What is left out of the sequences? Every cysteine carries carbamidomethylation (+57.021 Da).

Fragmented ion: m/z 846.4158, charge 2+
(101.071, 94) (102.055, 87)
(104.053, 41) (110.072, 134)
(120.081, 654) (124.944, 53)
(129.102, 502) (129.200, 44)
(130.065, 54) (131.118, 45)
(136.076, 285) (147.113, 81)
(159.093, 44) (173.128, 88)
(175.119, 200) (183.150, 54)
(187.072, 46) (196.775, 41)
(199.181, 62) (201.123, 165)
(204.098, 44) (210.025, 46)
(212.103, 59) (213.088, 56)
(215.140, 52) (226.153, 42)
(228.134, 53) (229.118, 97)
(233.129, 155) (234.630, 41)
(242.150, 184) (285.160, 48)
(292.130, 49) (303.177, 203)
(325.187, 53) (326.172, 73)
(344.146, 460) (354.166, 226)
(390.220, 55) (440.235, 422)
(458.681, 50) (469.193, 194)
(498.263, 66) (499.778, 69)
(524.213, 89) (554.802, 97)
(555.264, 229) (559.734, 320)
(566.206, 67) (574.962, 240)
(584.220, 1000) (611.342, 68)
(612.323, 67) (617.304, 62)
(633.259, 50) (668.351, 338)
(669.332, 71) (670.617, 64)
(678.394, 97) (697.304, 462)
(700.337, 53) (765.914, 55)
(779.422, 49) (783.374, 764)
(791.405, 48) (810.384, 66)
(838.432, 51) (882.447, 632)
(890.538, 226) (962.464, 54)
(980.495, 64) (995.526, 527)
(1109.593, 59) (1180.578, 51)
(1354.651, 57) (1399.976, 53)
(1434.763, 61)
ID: [Gln->pyro-Glu]-QELDDLLVDLDHQR (very strong, 99%)
Precursor error: +0.5 ppm
Explained intensity: 56%
Cleavages seen: 11 of 13
Protein match: Myosin-9 (MYH9, P35579)
Measured neutral mass: 1690.817 Da
Residues whose order the peaks leave open: Q1-L3
Ion assignments: 101.071 (immonium Q), 102.055 (immonium E), 110.072 (immonium H), 175.119 (y1), 201.123 (int LD-CO), 213.088 (a2), 229.118 (int LD), 303.177 (y2), 326.172 (a3), 344.146 (int LDD), 354.166 (b3), 440.235 (y3), 469.193 (b4), 498.263 (y8²⁺), 555.264 (y4), 566.206 (b5-H2O), 584.220 (b5), 612.323 (y10²⁺), 668.351 (y5), 697.304 (b6), 783.374 (y6), 810.384 (b7), 882.447 (y7), 995.526 (y8)

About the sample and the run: The sample was obtained from Homo sapiens. Experimental condition: strain: HUVEC; material: endothelial cell lysate immunoprecipitate; genotype: p130Cas 15F mutant overexpression; treatment: VEGF; time: 30 min; extract: p130Cas IP; method: nanoLC-MS/MS Q Exactive, label-free DDA. Dissociation method: HCD.